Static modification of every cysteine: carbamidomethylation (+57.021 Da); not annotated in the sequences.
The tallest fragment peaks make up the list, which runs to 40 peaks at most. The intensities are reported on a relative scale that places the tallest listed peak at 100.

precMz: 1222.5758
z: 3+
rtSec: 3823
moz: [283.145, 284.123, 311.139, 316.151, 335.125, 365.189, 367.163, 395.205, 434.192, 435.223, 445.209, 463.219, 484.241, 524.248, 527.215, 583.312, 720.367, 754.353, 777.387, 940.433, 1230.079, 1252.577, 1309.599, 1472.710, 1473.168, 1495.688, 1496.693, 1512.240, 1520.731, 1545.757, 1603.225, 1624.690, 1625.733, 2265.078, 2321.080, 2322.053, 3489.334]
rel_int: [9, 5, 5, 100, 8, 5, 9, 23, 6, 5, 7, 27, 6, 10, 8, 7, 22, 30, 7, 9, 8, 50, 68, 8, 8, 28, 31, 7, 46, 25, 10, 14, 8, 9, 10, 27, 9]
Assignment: SEVFYPGETVVHGPGEATALEWGPNTWMVEYGR
Estimated confidence: fairly confident, 90%
Chemical formula: C167H237N41O51S; Calculated mass: 3664.6933 Da; Explained intensity: 71%; Species: Mus musculus
Peak annotations: 283.145 is internal FY-CO, 284.123 is internal PGE, 311.139 is internal FY, 316.151 is b3, 395.205 is y3, 435.223 is a4, 445.209 is b4-H2O, 463.219 is b4, 484.241 is internal PGETV, 524.248 is y4, 583.312 is internal PGETVV, 754.353 is y6, 940.433 is y7, 1252.577 is y10, 1309.599 is y11, 1495.688 is y12, 1496.693 is y12 isotope, 1520.731 is y28^2, 2321.080 is y21

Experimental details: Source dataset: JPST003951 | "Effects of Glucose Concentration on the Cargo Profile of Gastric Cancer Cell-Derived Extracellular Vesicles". Sample: Mus musculus. Conditions of this sample: strain: GAN-KP gastric cancer cells; material: extracellular vesicles from conditioned medium. Protease: trypsin. Spectrometer: Q Exactive.